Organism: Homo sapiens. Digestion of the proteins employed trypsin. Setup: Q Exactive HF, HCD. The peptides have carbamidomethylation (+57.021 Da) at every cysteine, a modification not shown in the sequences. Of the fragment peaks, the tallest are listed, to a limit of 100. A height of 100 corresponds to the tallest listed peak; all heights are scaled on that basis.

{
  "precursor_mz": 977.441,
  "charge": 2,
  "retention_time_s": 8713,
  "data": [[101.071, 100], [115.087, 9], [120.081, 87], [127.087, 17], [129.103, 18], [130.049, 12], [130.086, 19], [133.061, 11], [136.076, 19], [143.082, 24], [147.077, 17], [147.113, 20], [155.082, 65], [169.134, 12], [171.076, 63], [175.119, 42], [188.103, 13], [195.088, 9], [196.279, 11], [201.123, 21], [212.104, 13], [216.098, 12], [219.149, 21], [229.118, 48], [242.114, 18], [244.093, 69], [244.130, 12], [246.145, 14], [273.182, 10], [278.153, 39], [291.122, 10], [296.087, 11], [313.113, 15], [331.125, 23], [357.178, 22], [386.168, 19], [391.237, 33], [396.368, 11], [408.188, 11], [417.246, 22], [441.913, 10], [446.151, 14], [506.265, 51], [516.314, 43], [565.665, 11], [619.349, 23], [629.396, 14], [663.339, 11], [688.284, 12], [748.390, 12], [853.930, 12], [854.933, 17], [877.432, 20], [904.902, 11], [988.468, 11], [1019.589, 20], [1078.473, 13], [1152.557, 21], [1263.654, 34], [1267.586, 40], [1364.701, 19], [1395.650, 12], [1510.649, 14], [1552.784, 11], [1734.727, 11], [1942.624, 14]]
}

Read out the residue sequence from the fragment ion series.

Precursor (2+) at m/z 977.441: neutral mass 1952.867 Da.

Start at 19.018 (water plus a proton) and follow the y series from the C-terminus:
y1 147.113: +128.095 = K
y2 278.153: +131.040 = M
y3 391.237: +113.084 = L/I
y4 506.265: +115.028 = D
y5 619.349: +113.084 = L/I
y6 748.390: +129.041 = E
y7 877.432: +129.042 = E
y9 1152.557: +275.125 = a gap, perhaps F + Q, or K + M(+15.99)
y10 1267.586: +115.029 = D
y11 1395.650: +128.064 = Q
From the end of the y ladder to the whole peptide (MH+): 558.22 = unidentified residues

b series | from N-terminus | start H+ (1.007):
b2 229.118: +228.111 = a gap, perhaps D + L/I, or E + V, or M + P
b3 357.178: +128.060 = Q

From b 357.178, y 1395.650 and the neutral mass: 202.05 = a gap, perhaps D + S

From these steps alone: [gap 228.111]Q[gap 202.05]QD[gap 275.125]EELDLMK. I and L are not distinguished.

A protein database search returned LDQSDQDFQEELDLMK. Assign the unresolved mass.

- LD: calculated 228.111, observed 228.111
- SD: calculated 202.059, observed 202.05
- FQ: calculated 275.127, observed 275.125
Peptide mass: 1952.867 Da (calculated).

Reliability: 99%
Fragment ions: Imm-Q 101.071, Imm-F 120.081, y1-H2O 129.103, y1-NH3 130.086, y1 147.113, a2 201.123, b2 229.118, y2 278.153, int. DQS-H2O 313.113, int. DQS 331.125, b3 357.178, y3 391.237, int. DQSD 446.151, y4 506.265, y5 619.349, y6 748.390, y7 877.432, y8-NH3 988.468, y9 1152.557, y10 1267.586, y11 1395.650